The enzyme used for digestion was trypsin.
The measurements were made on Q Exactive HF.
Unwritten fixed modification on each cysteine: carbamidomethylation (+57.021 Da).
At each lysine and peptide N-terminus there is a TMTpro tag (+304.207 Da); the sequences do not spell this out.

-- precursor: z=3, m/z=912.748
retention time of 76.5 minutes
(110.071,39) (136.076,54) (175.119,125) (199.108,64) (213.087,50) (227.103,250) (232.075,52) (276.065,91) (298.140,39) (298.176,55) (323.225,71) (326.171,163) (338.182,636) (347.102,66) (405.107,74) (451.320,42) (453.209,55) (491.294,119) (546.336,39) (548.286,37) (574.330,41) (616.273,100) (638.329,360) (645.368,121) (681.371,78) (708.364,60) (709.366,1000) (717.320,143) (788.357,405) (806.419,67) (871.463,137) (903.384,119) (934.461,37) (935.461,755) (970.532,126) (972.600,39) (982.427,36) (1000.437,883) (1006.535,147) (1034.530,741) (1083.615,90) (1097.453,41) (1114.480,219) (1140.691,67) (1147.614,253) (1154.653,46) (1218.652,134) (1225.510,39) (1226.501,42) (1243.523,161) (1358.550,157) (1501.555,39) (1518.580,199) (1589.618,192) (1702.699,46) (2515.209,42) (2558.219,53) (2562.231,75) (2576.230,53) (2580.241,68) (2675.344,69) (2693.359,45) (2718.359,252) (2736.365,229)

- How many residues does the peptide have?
  The peptide is 20 residues long.

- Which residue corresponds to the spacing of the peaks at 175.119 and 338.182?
  With a residue mass of 163.063, tyrosine (Y) matches the gap of 163.063.

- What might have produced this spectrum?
  WM[Oxidation]APEVIACDENPDATYDYR [firm]

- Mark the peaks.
  y1 175.12
y2 338.18
y3 453.21
y4 616.27
y5 717.32
y6 788.36
y7 903.38
y8 1000.44
y9 1114.48
y10 1243.52
y11 1358.55
y12 1518.58
y13 1589.62
y14 1702.70
b1 491.29
b2 638.33
b3 709.37
b4 806.42
b5 935.46
b6 1034.53
b7 1147.61
b8 1218.65
y8-H2O 982.43
y9-NH3 1097.45
y10-H2O 1225.51
y10-NH3 1226.50
y12-NH3 1501.56
b2-CH4SO 574.33
b3-CH4SO 645.37
b5-CH4SO 871.46
b6-CH4SO 970.53
b7-CH4SO 1083.62
b8-CH4SO 1154.65
a3 681.37
a6 1006.54
internal PE-CO 199.11
internal PD 213.09
internal PE 227.10
internal AC 232.08
internal CD 276.07
internal APE 298.14
internal PEV 326.17
internal ACD 347.10
internal CDE 405.11
Imm-Y 136.08

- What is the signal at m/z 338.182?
  Peak m/z 338.182 -> y2: the last 2 residues (YR), charge 1+.